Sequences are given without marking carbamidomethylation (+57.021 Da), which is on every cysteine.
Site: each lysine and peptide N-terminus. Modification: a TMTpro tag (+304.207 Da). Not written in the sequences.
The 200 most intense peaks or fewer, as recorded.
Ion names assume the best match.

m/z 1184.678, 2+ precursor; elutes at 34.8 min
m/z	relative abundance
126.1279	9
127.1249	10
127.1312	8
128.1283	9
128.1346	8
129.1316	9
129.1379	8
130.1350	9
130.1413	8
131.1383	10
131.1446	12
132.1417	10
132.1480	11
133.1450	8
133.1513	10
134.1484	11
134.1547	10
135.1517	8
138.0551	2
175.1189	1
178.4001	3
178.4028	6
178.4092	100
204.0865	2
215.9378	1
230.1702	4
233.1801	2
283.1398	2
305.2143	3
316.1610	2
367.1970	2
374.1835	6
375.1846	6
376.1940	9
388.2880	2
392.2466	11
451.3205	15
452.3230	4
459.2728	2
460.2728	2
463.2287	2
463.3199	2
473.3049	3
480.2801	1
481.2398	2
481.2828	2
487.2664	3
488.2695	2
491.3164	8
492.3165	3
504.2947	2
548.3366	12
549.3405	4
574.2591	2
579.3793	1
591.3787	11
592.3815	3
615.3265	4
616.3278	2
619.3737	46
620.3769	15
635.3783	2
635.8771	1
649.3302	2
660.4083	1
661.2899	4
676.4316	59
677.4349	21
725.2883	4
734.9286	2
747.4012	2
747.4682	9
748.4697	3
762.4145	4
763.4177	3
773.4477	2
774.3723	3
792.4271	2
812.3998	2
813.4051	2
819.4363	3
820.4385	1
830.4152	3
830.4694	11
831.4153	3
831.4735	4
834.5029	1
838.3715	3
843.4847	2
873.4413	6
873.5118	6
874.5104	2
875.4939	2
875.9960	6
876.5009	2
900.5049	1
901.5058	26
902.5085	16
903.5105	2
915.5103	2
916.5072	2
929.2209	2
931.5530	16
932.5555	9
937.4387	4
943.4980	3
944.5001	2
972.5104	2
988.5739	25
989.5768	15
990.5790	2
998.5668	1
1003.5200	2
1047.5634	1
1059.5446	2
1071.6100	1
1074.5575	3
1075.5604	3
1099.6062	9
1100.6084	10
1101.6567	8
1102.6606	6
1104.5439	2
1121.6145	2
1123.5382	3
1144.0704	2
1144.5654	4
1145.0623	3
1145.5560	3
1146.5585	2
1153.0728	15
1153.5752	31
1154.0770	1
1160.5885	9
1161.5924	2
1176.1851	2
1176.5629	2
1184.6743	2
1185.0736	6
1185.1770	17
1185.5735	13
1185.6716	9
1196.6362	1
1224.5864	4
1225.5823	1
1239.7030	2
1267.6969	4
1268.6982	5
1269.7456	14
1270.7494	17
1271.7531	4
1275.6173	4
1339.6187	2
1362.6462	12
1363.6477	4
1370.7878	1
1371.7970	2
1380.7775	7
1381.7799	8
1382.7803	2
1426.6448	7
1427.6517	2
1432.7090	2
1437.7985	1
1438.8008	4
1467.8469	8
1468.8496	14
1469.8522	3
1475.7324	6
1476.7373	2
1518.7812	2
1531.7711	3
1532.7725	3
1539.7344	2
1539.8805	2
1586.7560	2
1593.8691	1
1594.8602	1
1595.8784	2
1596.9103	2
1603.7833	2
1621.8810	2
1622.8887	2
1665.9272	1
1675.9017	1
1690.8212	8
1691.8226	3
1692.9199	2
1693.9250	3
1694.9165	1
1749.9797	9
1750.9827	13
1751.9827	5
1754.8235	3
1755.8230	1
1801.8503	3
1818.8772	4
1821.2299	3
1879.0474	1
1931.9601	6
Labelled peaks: {"451.32": "y(1)", "579.38": "y(2)", "676.43": "y(3)", "747.47": "y(4)", "834.50": "y(5)", "931.55": "y(6)", "988.57": "y(7)", "1101.66": "y(8)", "1269.75": "y(10)", "635.38": "y(10)++", "1370.79": "y(11)", "1467.85": "y(12)", "1749.98": "y(16)", "875.49": "y(16)++", "392.25": "b(1)", "491.32": "b(2)", "548.34": "b(3)", "619.37": "b(4)", "773.45": "b(6)", "830.47": "b(7)", "901.51": "b(8)", "998.57": "b(9)", "1099.61": "b(10)", "1267.70": "b(12)", "1380.78": "b(13)", "1437.80": "b(14)", "1621.88": "b(16)", "1692.92": "b(17)", "473.30": "b(2)-H2O", "463.32": "a(2)", "591.38": "a(4)", "873.51": "a(8)", "1071.61": "a(10)", "1239.70": "a(12)", "1184.67": "prec++", "283.14": "int(GAPG)", "367.20": "int(APTP)", "480.28": "int(PTPAL)", "481.24": "int(PSAPQ)", "305.21": "intact tag", "126.13": "reporter ion", "127.12": "reporter ion", "127.13": "reporter ion", "128.13": "reporter ion", "128.13": "reporter ion", "129.13": "reporter ion", "129.14": "reporter ion", "130.14": "reporter ion", "130.14": "reporter ion", "131.14": "reporter ion", "131.14": "reporter ion", "132.14": "reporter ion", "132.15": "reporter ion", "133.15": "reporter ion", "133.15": "reporter ion", "134.15": "reporter ion", "134.15": "reporter ion", "135.15": "reporter ion", "452.32": "y(1) 13C", "492.32": "b(2) 13C", "549.34": "b(3) 13C", "592.38": "a(4) 13C", "620.38": "b(4) 13C", "635.88": "y(10)++ 13C", "677.43": "y(3) 13C", "748.47": "y(4) 13C", "831.47": "b(7) 13C", "874.51": "a(8) 13C", "902.51": "b(8) 13C", "903.51": "b(8) 13C2", "932.56": "y(6) 13C", "989.58": "y(7) 13C", "990.58": "y(7) 13C2", "1100.61": "b(10) 13C", "1102.66": "y(8) 13C", "1268.70": "b(12) 13C", "1270.75": "y(10) 13C", "1271.75": "y(10) 13C2", "1371.80": "y(11) 13C", "1381.78": "b(13) 13C", "1382.78": "b(13) 13C2", "1622.89": "b(16) 13C", "1693.93": "b(17) 13C", "1694.92": "b(17) 13C2", "1750.98": "y(16) 13C", "1751.98": "y(16) 13C2"}
Hits:
1) SVGAPGGAPTPALGPSAPQK | 0.99
Mods: only the fixed ones
Chemical formula: C93[13C]14H176N24[15N]4O31
Theoretical neutral mass: 2367.3407 Da
Explained intensity: 58%
Bond coverage: 17 of 19
From protein: NHS-like protein 3 (NHSL3, Q9P206)
Protein positions: 832-851
Species: Homo sapiens
Neutral mass: 2367.341 Da

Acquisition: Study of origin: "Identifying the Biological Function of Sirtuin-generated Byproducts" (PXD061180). The sample material stems from Homo sapiens. Sample details: strain: HCT116; material: cell lysate; extract: soluble fraction after 48-58 °C heat gradient; multiplexed treatments: water control, O-acetyl-ADP-ribose, ADP-ribose, nicotinamide, NAD, AMP (1 mM each). Digestion was done with trypsin. Fragmentation: HCD; instrument: Orbitrap Fusion Lumos.